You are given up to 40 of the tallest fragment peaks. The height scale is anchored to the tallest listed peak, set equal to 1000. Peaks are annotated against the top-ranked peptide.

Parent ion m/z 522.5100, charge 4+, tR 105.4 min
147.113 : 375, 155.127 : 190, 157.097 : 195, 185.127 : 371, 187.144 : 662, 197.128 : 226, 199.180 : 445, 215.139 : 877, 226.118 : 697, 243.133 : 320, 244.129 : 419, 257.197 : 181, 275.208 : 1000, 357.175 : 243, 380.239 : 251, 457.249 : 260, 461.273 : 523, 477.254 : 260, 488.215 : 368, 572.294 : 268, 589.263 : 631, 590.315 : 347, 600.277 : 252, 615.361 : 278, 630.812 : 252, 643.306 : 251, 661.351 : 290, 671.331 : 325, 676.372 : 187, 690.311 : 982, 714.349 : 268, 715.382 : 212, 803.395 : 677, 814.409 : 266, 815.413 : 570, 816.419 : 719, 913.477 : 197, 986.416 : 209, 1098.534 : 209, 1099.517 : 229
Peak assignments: 147.113 y1; 275.208 y2; 461.273 y4; 590.315 y5; 661.351 y6; 630.812 y11++; 157.097 b1; 643.306 b5; 257.197 y2-H2O; 244.129 a2
Interpretation: (carb)-LDKENAIDRAEQAEADKK [0.45]; alternatively (carb)-LDKENALDRAEQAEADKK [0.45]
Precursor neutral mass: 2086.011 Da

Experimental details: Sampled organism(s): Homo sapiens. Sample conditions: material: eutopic endometrial stromal cells; method: SILAC spike-in standard, Q Exactive LC-MS/MS. Protease for the digest: trypsin. MS2 fragmentation method: HCD.